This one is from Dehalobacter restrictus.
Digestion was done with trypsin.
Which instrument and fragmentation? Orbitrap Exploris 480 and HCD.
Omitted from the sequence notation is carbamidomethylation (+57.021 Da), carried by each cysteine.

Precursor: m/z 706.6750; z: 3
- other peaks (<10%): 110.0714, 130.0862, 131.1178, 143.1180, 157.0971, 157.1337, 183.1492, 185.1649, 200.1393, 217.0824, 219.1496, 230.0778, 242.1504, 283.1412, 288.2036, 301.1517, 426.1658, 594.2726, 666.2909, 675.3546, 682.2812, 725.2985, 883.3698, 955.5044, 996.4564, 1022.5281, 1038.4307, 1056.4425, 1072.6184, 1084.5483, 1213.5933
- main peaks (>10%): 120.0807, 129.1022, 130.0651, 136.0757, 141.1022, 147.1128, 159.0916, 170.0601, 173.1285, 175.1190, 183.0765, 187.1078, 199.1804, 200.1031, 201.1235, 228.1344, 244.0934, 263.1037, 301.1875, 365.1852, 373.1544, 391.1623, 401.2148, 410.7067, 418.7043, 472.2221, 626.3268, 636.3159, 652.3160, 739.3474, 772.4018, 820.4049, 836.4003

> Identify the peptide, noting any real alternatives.
AQTMAYFDQLIPSGMVM[Oxidation]AK
Confidence: 0.90
Alternative assignments: AQTMAYFDQLIPSGM[Oxidation]VMAK [0.10]

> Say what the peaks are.
836.40 → y8
120.08 → imm. F
772.40 → y8-CH4SO
136.08 → imm. Y
129.10 → y1-H2O
418.70 → y8^2+
200.10 → b2
201.12 → y2-NH3
739.35 → y7
301.19 → y3-CH4SO
147.11 → y1
373.15 → int PSGM
472.22 → int PSGMV
391.16 → int FDQ
652.32 → y6
183.08 → b2-NH3
365.19 → y3
130.09 → y1-NH3
301.15 → b3
283.14 → b3-H2O
1056.44 → b9
1038.43 → b9-H2O
666.29 → b6
200.14 → y2-H2O
426.17 → int YFD